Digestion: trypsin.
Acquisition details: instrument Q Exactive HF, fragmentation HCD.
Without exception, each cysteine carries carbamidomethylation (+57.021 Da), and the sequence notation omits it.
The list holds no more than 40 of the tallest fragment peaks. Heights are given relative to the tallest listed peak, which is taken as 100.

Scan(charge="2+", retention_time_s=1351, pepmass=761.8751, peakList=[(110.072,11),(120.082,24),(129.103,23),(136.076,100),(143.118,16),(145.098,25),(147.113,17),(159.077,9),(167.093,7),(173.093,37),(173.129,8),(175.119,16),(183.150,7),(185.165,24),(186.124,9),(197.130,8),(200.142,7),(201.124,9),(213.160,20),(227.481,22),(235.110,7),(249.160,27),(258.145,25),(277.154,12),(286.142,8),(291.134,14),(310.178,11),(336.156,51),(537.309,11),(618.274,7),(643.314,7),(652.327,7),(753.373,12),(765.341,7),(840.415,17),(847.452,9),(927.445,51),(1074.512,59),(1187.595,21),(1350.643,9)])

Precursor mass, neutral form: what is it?
Take the m/z, subtract 1.00728, multiply what remains by 2, and you get 1521.736 Da.

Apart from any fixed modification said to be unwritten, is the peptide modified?
No reportable modification.

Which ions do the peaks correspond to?
  147.11 y1
  310.18 y2
  537.31 y4
  652.33 y5
  753.37 y6
  840.42 y7
  927.45 y8
  1074.51 y9
  1187.60 y10
  1350.64 y11
  173.09 b2
  336.16 b3
  129.10 y1-18
  145.10 a2
  235.11 internal-AY
  249.16 internal-YL-28
  277.15 internal-YL
  120.08 immonium F
  136.08 immonium Y

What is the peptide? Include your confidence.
{"TAYLFSSTDNIYK": "firm"}

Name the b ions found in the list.
b2 and b3.

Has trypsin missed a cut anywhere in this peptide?
No missed cleavages.

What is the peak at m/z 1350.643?
m/z 1350.643 = y11; the last 11 residues (YLFSSTDNIYK), charge 1+.